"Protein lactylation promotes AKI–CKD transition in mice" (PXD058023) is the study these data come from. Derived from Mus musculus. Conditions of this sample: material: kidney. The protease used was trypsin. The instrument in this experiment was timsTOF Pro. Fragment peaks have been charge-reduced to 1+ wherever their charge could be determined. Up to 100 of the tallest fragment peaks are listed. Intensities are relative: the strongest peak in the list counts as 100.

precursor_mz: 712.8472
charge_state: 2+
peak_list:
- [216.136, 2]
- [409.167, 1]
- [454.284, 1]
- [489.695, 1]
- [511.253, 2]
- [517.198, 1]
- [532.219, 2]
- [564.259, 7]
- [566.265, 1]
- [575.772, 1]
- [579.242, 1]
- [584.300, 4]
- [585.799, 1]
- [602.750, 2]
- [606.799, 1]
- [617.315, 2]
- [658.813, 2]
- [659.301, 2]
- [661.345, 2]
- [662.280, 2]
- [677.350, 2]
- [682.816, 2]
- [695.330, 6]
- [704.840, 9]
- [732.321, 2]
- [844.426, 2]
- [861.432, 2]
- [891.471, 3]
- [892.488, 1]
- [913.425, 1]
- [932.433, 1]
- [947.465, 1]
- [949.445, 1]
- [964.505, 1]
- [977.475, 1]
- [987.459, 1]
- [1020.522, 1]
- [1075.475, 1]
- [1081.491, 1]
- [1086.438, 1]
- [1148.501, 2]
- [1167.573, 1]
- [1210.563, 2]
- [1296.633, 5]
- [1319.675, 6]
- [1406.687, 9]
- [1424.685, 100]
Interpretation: QEFEK[+86.0368]LSQDSK (about even, 40%)
Neutral mass: 1423.680 Da
Ion assignments: y2-H2O (216.136), b4-NH3 (517.198), y5 (564.259), y9++ (584.300), y6 (677.350), b6 (861.432), y7 (891.471), y8 (1020.522), y9 (1167.573), y10 (1296.633), precursor (1424.685)